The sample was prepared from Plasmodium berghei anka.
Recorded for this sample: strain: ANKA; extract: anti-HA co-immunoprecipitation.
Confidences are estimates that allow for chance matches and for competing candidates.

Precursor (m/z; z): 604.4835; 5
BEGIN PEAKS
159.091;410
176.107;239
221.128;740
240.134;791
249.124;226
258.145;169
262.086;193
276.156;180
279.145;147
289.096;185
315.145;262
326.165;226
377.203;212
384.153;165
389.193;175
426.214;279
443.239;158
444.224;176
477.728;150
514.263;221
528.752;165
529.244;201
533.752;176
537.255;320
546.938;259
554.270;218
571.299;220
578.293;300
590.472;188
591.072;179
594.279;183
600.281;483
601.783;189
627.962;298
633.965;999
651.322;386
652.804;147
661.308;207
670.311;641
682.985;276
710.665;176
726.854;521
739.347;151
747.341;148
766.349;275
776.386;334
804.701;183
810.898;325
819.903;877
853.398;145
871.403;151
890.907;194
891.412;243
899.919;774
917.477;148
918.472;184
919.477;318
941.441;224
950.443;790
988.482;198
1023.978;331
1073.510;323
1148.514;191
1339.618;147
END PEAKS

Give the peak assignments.
| m/z | ion |
|---|---|
| 633.965 | y16+++ |
| 819.903 | y14++ |
| 240.134 | b2-H2O |
| 950.443 | y16++ |
| 899.919 | y15++ |
| 670.311 | y11++ |
| 726.854 | y12++ |
| 600.281 | y15+++ |
| 159.091 | imm W |
| 651.322 | y5 |
| 776.386 | y13++ |
| 1023.978 | y17++ |
| 810.898 | y14-H2O++ |
| 1073.510 | y9 |
| 537.255 | y9++ |
| 426.214 | b3-H2O |
| 682.985 | y17+++ |
| 766.349 | y6 |
| 315.145 | int(WQ) |
| 546.938 | y14+++ |
| 891.412 | y15-NH3++ |
| 326.165 | y5++ |
| 249.124 | y4-NH3++ |
| 941.441 | y16-H2O++ |
| 514.263 | y4 |
| 571.299 | int(KWQQ) |
| 554.270 | b4-H2O |
| 377.203 | y3 |
| 661.308 | y11-H2O++ |
| 529.244 | y9-NH3++ isotope |
| 890.907 | y15-H2O++ |
| 262.086 | int(TC[Carbamidomethyl]) |
| 601.783 | y10++ |
| 276.156 | y2 |
| 444.224 | b3 |
| 258.145 | b2 |
| 528.752 | y9-NH3++ |
| 443.239 | int(KWQ) |
| 871.403 | b7 |
| 739.347 | b6-H2O |
| 477.728 | b8-H2O++ |
| 1339.618 | y11 |
| 853.398 | b7-H2O |

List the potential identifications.
EKWQQGNTFTC[Carbamidomethyl]SVLHEGLHN[Deamidated]HHTEK
Probability: 99%

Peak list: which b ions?
b2, b3 and b7.

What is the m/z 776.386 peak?
You are looking at y13++ at m/z 776.386, which corresponds to the last 13 residues (VLHEGLHNHHTEK), charge 2+.

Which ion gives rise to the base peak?
The peak at m/z 633.965 comes from y16+++, that is, the last 16 residues (TCSVLHEGLHNHHTEK), charge 3+.

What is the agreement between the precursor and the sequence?
Theoretical m/z 604.4840; mass error -0.9 ppm.